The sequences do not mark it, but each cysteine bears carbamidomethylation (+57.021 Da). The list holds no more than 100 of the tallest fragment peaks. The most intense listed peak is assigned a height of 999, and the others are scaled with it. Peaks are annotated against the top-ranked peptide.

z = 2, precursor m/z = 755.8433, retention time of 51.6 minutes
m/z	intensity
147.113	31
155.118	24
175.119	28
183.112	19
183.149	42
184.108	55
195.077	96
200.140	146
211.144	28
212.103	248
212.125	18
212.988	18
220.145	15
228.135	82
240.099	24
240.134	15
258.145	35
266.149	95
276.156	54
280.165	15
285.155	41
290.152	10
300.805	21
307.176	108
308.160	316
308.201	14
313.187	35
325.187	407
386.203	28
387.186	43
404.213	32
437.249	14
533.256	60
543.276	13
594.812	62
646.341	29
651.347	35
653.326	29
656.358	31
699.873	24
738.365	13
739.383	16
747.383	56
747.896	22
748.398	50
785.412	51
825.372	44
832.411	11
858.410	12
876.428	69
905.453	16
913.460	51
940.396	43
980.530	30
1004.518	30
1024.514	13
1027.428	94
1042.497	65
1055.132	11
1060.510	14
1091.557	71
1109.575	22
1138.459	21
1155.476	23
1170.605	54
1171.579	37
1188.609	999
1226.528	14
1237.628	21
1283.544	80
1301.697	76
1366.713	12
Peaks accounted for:
175.119  y1
437.249  y3
653.326  y5
825.372  y7
940.396  y8
1027.428  y9
1155.476  y10
1226.528  y11
1283.544  y12
228.135  b2
285.155  b3
1138.459  y10-NH3
200.140  a2
Peptide: NIGAQSN[Deamidated]GDSEYVR
Estimated confidence: fairly confident
Precursor error: +1.6 ppm
Intensity explained: 14%
Bonds covered: 9 of 13
From protein: Cytochrome P450 4V2 (Cyp4v2, A2RRT9)

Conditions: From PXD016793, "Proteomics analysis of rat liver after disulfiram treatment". Biological source: Rattus norvegicus. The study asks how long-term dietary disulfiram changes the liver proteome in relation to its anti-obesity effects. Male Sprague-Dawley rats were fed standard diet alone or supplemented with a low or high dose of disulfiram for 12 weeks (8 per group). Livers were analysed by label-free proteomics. Proteins were subjected to digestion with trypsin. Instrument: Q Exactive; fragmentation: HCD.